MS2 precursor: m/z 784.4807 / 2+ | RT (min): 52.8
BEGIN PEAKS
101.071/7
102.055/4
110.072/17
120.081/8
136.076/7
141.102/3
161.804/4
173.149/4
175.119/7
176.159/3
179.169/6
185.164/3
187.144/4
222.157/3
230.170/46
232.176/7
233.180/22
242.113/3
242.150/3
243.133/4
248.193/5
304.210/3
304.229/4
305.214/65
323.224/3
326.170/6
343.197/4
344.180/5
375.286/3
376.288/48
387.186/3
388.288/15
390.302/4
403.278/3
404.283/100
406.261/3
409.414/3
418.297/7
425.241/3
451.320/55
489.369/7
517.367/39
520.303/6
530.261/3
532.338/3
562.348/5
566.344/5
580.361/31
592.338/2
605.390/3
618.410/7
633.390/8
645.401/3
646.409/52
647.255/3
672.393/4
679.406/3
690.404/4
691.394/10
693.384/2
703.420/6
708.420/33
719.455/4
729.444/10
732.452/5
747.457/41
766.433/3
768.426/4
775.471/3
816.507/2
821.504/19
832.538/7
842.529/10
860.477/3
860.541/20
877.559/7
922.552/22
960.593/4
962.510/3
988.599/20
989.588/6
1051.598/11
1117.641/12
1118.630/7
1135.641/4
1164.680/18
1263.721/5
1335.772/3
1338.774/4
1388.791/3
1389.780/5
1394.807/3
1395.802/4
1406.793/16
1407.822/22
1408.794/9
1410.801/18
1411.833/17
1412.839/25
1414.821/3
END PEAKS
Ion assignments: 451.320 = y1 +K[+304.2071]; 580.361 = y2 +E; 708.420 = y3 +Q; 821.504 = y4 +L; 922.552 = y5 +T; 1051.598 = y6 +E; 1164.680 = y7 +L; 404.283 = b1 +[+304.2071]-V; 517.367 = b2 +L; 646.409 = b3 +E; 747.457 = b4 +T; 860.541 = b5 +L; 988.599 = b6 +Q; 1117.641 = b7 +E; 562.348 = y2-18; 690.404 = y3-18; 691.394 = y3-17; 729.444 = b4-18; 842.529 = b5-18; 376.288 = a1; 489.369 = a2; 618.410 = a3; 775.471 = parent-18^2; 242.150 = internal LQ; 243.133 = internal LE; 326.170 = internal LET-18; 343.197 = internal TLQ; 344.180 = internal LET; 101.071 = immonium Q; 102.055 = immonium E; 305.214 = cleaved tag
Candidate sequences:
1. [+304.2071]-VLETLQEK[+304.2071] [99%]
Precursor mass error: -0.6 ppm
Share of listed intensity explained: 60%
Protein: Glutamate--cysteine ligase catalytic subunit (GCLC, P48506)
Location: 74-81
Taxon: Homo sapiens
Neutral mass: 1566.947 Da
Order not fixed by the main ion series: none

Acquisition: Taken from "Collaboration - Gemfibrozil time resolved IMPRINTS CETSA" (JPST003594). The biological source of the sample is Homo sapiens. Recorded for this sample: strain: PC3; fraction: 12. The proteins underwent trypsin digestion. Instrument: Q Exactive (fragmentation by HCD).